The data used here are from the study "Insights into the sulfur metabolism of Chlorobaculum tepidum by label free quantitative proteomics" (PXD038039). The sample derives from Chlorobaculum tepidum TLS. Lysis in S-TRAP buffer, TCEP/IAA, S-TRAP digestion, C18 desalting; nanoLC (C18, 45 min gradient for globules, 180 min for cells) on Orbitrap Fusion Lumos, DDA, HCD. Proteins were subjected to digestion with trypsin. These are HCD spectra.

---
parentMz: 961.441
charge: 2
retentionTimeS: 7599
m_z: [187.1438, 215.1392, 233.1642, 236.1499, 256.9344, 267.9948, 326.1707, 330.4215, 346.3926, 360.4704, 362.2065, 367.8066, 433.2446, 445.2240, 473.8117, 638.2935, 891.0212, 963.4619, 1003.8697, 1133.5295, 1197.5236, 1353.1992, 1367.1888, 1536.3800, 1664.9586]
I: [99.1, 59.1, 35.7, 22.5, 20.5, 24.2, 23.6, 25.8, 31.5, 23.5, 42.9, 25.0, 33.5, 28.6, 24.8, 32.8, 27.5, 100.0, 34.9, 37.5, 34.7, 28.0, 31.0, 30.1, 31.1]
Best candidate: TIFAYESM[Oxidation]PEVMQMTK [highly likely]
Mods: oxidation on M8
Molecular formula: C84H132N18O27S3
Matched intensity: 51%
Backbone bonds with an ion: 6 of 15
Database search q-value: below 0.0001
From protein: magnesium chelatase (CT1955, H2VFJ5)
Position in protein: 112-127
Species: Chlorobaculum tepidum
Marked peaks:
- y8, 963.4619
- a2, 187.1438
- b2, 215.1392
- b3, 362.2065
- y10-CH4SO, 1133.5295
- y10, 1197.5236
- b4, 433.2446
- y5, 638.2935
- int PEV, 326.1707